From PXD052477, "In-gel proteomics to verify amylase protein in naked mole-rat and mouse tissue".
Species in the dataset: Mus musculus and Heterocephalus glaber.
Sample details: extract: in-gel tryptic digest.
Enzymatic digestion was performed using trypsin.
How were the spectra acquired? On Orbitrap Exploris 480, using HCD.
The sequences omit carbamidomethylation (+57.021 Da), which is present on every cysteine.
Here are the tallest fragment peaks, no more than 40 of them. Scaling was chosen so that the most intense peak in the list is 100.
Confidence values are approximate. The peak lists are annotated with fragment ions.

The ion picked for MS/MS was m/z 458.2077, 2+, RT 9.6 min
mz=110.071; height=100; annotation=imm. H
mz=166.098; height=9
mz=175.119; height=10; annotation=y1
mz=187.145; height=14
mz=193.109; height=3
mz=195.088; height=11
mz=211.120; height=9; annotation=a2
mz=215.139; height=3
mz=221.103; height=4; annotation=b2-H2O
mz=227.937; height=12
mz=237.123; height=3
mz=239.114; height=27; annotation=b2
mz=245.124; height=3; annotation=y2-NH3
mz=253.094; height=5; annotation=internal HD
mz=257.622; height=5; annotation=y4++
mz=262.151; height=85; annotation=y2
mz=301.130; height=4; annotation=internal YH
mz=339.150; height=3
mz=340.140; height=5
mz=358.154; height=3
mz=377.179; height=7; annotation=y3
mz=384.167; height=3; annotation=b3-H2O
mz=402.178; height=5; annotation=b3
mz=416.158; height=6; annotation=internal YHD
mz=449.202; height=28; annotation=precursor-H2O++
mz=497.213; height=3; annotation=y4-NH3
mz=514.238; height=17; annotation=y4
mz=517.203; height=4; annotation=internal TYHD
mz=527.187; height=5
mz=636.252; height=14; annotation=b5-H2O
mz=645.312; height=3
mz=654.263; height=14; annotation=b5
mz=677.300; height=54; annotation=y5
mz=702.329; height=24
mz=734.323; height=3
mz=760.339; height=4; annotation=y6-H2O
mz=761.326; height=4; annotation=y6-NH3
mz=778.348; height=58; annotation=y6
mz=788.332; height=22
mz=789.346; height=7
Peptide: HTYHDSR
Certainty: confident, 99%
Alternatives: n/a
Modified residues: none; Formula: C38H54N14O13; Precursor error: +1.5 ppm; Matched intensity: 78%; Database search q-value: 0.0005; Observed mass: 914.401 Da; Termini: one end was not made by the enzyme